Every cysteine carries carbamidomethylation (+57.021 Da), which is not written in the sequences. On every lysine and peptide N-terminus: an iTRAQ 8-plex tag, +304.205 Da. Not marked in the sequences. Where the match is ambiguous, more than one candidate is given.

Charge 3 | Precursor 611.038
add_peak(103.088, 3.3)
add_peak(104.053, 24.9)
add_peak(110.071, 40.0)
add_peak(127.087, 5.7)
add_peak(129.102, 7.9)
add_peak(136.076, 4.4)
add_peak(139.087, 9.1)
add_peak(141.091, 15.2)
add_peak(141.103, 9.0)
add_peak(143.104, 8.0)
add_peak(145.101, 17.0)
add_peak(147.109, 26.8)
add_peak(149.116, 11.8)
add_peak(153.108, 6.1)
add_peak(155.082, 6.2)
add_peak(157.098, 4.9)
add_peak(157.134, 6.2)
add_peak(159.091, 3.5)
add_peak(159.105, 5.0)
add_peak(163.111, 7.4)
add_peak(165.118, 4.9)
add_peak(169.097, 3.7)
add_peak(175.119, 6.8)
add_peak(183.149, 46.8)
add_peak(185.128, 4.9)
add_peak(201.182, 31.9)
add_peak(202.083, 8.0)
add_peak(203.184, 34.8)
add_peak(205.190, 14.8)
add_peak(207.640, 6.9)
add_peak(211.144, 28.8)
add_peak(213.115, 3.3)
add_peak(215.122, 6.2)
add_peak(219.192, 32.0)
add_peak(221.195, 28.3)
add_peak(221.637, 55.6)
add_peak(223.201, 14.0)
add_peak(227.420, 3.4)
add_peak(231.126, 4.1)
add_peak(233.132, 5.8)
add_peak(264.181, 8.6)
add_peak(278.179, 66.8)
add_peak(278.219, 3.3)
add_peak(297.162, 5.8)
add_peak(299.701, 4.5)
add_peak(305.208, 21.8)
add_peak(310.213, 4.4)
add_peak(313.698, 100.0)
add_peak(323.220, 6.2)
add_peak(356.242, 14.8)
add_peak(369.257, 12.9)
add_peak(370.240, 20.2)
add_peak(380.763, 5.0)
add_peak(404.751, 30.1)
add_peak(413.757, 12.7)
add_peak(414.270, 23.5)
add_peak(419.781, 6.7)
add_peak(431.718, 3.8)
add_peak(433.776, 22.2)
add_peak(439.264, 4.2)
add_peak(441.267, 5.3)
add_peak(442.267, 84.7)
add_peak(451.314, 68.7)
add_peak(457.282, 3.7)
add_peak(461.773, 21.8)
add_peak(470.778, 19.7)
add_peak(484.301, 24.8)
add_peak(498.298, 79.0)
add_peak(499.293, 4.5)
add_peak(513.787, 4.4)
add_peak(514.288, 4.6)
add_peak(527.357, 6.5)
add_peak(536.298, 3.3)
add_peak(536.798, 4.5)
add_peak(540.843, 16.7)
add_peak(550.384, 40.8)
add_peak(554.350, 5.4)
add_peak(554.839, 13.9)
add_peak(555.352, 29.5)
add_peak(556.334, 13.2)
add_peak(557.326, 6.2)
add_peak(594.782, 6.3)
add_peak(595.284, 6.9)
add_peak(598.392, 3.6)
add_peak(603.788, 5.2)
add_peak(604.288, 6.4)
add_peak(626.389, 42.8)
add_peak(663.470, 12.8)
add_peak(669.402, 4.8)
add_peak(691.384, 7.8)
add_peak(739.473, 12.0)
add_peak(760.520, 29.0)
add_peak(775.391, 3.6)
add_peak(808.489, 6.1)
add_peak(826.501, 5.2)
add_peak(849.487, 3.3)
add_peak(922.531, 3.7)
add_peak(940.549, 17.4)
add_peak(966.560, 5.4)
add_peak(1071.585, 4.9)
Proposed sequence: HLAISNMPLVK
Confidence: 99%
Mods: only the fixed ones | Molecular formula: C69[13C]14H143N21[15N]2O20S | Explained intensity: 57% | Precursor neutral mass: 1830.092 Da
Peak annotations: 104.053 -> imm M, 110.071 -> imm H, 157.134 -> int. LA-CO, 183.149 -> int. PL-CO, 185.128 -> int. LA, 202.083 -> int. SN, 211.144 -> int. PL, 221.637 -> b1^2, 278.179 -> b2^2, 305.208 -> whole tag, 310.213 -> int. PLV, 313.698 -> b3^2, 370.240 -> b4^2, 380.763 -> y4^2, 404.751 -> b5-H2O^2, 413.757 -> b5^2, 414.270 -> a1, 442.267 -> b1, 451.314 -> y1, 461.773 -> b6-H2O^2, 470.778 -> b6^2, 527.357 -> a2, 536.298 -> b7^2, 550.384 -> y2, 555.352 -> b2, 598.392 -> a3, 626.389 -> b3, 663.470 -> y3, 739.473 -> b4, 760.520 -> y4, 808.489 -> b5-H2O, 826.501 -> b5, 922.531 -> b6-H2O, 940.549 -> b6, 1071.585 -> b7

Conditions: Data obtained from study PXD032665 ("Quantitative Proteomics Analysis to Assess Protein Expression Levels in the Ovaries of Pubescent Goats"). Sampled organism(s): Capra hircus. Experimental condition: strain: Anhui white goat; material: ovary; itraq mix: prepubertal and pubertal ovaries. Digestion enzyme: trypsin. Note that the instrument was Q Exactive HF.